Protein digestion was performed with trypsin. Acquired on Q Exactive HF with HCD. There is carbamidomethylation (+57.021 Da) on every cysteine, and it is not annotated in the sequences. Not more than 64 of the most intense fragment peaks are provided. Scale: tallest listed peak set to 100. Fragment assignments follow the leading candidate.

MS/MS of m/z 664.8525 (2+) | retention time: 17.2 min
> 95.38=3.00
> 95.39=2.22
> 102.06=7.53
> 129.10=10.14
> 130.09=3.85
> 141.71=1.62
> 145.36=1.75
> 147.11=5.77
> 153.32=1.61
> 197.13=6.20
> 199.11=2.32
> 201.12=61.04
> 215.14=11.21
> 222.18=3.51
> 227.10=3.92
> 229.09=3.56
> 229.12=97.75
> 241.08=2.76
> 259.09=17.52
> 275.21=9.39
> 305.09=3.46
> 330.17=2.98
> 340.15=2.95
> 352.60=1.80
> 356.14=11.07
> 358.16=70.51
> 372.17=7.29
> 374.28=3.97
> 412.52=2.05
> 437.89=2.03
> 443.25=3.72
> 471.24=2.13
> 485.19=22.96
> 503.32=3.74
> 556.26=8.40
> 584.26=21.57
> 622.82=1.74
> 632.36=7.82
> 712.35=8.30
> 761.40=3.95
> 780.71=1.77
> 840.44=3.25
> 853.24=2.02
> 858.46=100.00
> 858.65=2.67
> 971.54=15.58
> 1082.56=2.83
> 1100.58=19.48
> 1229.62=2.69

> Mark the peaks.
102.06 -> immonium E | 129.10 -> y1-H2O | 130.09 -> y1-NH3 | 147.11 -> y1 | 199.11 -> int(PE-CO) | 201.12 -> a2 | 227.10 -> int(PE) | 229.12 -> b2 | 241.08 -> int(EE-H2O) | 259.09 -> int(EE) | 275.21 -> y2 | 330.17 -> a3 | 340.15 -> b3-H2O | 356.14 -> int(PEE) | 358.16 -> b3 | 372.17 -> int(EEL) | 374.28 -> y3 | 443.25 -> a4 | 471.24 -> b4 | 485.19 -> int(PEEE) | 503.32 -> y4 | 584.26 -> int(PEEEV) | 632.36 -> y5 | 712.35 -> int(PEEEVK) | 761.40 -> y6 | 840.44 -> y7-H2O | 858.46 -> y7 | 971.54 -> y8 | 1100.58 -> y9 | 1229.62 -> y10

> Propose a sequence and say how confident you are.
VEELPEEEVKK
Reliability: firm, 99%

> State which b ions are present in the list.
b2, b3 and b4.

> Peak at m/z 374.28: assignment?
m/z 374.28 corresponds to y3, i.e. the last 3 residues (VKK), charge 1+.

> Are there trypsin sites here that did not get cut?
No cut occurred after K10, so the count is 1.

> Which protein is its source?
Nascent polypeptide-associated complex subunit alpha (SMACR_01320, A0A8S8ZSP6), residues 6 to 16.